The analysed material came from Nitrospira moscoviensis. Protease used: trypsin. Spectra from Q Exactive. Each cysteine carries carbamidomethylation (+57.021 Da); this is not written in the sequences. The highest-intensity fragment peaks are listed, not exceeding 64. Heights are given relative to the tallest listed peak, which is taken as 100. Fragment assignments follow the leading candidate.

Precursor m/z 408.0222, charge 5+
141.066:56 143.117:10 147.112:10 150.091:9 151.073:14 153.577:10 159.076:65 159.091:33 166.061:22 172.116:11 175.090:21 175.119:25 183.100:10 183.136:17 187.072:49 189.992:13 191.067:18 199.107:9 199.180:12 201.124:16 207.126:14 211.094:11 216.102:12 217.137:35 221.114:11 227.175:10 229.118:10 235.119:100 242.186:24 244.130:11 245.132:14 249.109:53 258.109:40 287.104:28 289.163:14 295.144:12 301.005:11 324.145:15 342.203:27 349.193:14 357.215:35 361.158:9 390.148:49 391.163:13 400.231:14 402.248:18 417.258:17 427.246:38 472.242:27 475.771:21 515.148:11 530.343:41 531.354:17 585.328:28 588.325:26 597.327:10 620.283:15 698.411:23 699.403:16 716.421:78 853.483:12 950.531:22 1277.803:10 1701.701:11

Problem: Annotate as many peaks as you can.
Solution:
* 147.112 = y1
* 159.076 = a2
* 159.091 = imm. W
* 187.072 = b2
* 258.109 = b3
* 342.203 = internal LLD
* 357.215 = internal DLK
* 400.231 = y3-17
* 417.258 = y3
* 427.246 = y6(2+)
* 472.242 = internal DLKD
* 475.771 = y7(2+)
* 530.343 = y4
* 588.325 = y9-18(2+)
* 597.327 = y9(2+)
* 699.403 = y5-17
* 716.421 = y5
* 853.483 = y6
* 950.531 = y7

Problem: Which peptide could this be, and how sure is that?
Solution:
1. ADAMLLDLKDPHWLNRK: 99%